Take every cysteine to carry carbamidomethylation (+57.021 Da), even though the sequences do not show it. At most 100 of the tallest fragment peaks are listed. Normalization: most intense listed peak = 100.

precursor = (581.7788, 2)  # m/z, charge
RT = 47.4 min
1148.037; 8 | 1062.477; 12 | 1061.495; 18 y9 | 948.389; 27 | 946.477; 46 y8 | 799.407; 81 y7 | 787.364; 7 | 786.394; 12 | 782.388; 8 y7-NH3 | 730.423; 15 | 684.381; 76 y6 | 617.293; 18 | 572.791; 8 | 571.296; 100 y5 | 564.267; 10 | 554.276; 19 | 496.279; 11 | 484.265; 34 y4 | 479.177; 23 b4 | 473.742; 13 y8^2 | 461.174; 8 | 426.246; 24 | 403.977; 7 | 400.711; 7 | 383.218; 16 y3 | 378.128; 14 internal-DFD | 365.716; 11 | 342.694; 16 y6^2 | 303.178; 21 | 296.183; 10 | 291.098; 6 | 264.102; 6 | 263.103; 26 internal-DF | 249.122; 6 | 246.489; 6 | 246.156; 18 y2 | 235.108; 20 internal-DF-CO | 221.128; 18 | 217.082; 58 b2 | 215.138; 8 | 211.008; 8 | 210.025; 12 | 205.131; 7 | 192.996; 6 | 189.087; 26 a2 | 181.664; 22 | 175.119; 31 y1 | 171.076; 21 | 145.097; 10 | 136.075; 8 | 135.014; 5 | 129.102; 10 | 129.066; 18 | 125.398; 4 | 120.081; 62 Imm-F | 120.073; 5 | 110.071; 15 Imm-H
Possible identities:
* TDFDLSTHAR 0.99
Precursor mass error: +1.4 ppm
Matched intensity: 63%
Protein: Glycine--tRNA ligase (glyQS, P9WFV7)
Position in protein: 292-301
Species: Mycobacterium tuberculosis
Residues the ladder does not order: none

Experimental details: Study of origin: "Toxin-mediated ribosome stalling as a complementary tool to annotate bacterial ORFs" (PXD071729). The sample analysed here came from Mycobacterium tuberculosis H37Rv. Proteolysis: trypsin. Recorded on Orbitrap Eclipse.